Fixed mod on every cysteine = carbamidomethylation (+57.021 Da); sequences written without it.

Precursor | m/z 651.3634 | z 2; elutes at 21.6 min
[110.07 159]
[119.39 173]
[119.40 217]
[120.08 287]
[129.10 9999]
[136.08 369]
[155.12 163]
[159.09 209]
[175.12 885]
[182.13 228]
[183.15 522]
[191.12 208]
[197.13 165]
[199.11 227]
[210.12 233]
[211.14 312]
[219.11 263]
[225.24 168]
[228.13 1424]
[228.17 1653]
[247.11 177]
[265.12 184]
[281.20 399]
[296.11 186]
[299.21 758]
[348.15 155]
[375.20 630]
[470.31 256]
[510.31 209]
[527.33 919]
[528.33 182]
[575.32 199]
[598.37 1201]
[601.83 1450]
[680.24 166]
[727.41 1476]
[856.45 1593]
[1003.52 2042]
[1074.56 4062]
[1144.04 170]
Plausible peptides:
1. VKAFEEAGPVVR (confidence 99%)
Precursor error: -1.3 ppm | Explained intensity: 54%
Fragment annotation: 120.08 (imm F) | 175.12 (y1) | 191.12 (int. AF-CO) | 197.13 (int. PV) | 211.14 (b2-NH3) | 219.11 (int. AF) | 228.17 (b2) | 281.20 (b3-H2O) | 299.21 (b3) | 348.15 (int. AFE) | 470.31 (y4) | 510.31 (y5-NH3) | 527.33 (y5) | 575.32 (b5) | 598.37 (y6) | 601.83 (y11++) | 727.41 (y7) | 856.45 (y8) | 1003.52 (y9) | 1074.56 (y10)

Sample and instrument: Sample origin: Salmo salar. Naive Atlantic salmon were challenged with the amoeba Paramoeba perurans, the cause of amoebic gill disease, and gill and serum were sampled from unchallenged controls and at 2, 3, 4, 7, 9, 11 and 14 days post-inoculation (four fish per timepoint). Label-free proteomics compared each timepoint with naive controls to characterise the early host immune response. This deposit holds serum runs only. Sample details: material: blood serum. The peptides come from proteins digested with trypsin. The peptide ions were fragmented by HCD; the mass spectrometer was Q Exactive.